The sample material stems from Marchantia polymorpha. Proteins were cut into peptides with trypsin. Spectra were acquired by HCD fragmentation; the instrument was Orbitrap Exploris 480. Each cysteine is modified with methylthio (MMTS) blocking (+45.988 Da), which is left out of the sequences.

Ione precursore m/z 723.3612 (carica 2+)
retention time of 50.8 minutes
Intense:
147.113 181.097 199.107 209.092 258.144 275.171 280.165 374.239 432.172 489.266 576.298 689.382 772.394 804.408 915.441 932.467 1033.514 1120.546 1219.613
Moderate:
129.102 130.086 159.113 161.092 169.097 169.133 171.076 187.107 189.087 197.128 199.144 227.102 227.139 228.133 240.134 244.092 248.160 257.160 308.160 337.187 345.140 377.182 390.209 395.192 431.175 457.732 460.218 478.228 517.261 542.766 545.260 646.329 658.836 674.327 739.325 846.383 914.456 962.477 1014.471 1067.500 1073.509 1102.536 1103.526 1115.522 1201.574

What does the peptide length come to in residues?
Number of residues: 13.

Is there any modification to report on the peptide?
No, none.

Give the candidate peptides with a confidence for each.
EPVSTQDISDVQK
Estimated probability: 99%
Other candidates: none close

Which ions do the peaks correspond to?
129.102 is y_1-H2O; 130.086 is y_1-NH3; 147.113 is y_1; 159.113 is int VS-CO; 161.092 is int ST-CO; 169.097 is int VS-H2O; 169.133 is int PV-CO; 171.076 is int ST-H2O; 187.107 is int VS; 189.087 is int ST; 197.128 is int PV; 199.107 is a_2; 209.092 is b_2-H2O; 227.102 is b_2; 228.133 is int VQ; 244.092 is int QD; 257.160 is y_2-H2O; 258.144 is y_2-NH3; 275.171 is y_2; 308.160 is b_3-H2O; 345.140 is int TQD; 374.239 is y_3; 395.192 is b_4-H2O; 431.175 is int DISD; 432.172 is int STQD; 457.732 is y_8-H2O²⁺; 489.266 is y_4; 517.261 is y_9²⁺; 576.298 is y_5; 658.836 is y_12²⁺; 689.382 is y_6; 739.325 is b_7-H2O; 804.408 is y_7; 914.456 is y_8-H2O; 915.441 is y_8-NH3; 932.467 is y_8; 1033.514 is y_9; 1102.536 is y_10-H2O; 1103.526 is y_10-NH3; 1120.546 is y_10; 1219.613 is y_11

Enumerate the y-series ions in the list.
y1, y2, y3, y4, y5, y6, y7, y8, y9, y10, y11 and y12.